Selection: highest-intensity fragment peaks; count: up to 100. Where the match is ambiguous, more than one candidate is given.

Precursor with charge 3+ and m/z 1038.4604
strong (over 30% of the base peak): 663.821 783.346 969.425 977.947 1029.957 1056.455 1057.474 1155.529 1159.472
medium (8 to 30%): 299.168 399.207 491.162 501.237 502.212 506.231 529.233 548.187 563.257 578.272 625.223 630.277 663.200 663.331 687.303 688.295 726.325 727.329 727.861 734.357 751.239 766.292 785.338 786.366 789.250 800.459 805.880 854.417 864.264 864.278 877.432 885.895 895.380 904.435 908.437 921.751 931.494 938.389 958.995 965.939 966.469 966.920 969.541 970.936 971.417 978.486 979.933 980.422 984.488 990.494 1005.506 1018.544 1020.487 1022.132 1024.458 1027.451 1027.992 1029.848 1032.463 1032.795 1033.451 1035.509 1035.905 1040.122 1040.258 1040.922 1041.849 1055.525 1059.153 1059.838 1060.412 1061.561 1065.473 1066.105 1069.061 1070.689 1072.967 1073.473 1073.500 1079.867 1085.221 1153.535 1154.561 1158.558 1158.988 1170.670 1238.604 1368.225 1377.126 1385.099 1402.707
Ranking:
#1 DSC[Carbamidomethyl]QGDSGGPVVSN[Deamidated]GELQGIVSWGYGC[Carbamidomethyl]AQK	75%
#2 DSC[Carbamidomethyl]QGDSGGPVVSNGELQ[Deamidated]GIVSWGYGC[Carbamidomethyl]AQK	10%
From protein: Trypsin-2 (PRSS2, P07478) | Protein positions: 194-223 | Species: Homo sapiens | Measured neutral mass: 3112.359 Da
Ions assigned (best match):
- y4+, 506.23
- y5+, 563.26
- y6+, 726.33
- y7+, 783.35
- y8+, 969.43
- y9+, 1056.46
- y10+, 1155.53
- y10++, 578.27
- y12++, 663.33
- y18++, 977.95
- b4+, 491.16
- b5+, 548.19
- b6+, 663.20
- b9+, 864.28
- b11+, 1060.41
- b12+, 1159.47
- b8-H2O+, 789.25
- parent-H2O+++, 1032.46
- parent-NH3+++, 1032.80

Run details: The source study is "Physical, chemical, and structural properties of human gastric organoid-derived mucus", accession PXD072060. Species listed for the study: Homo sapiens and Sus scrofa domesticus. The study tests whether human gastric organoids grown as monolayers at the air-liquid interface produce mucus (bioengineered gastric mucus) resembling native gastric mucus. Proteomics compares bioengineered mucus with native gastric mucus samples and a porcine gastric mucus/mucin sample. The sample: material: bioengineered gastric mucus (organoid air-liquid interface monolayer); strain: gastric organoid. The sample was digested using trypsin. MS/MS acquired on Bruker Daltonics timsTOF series.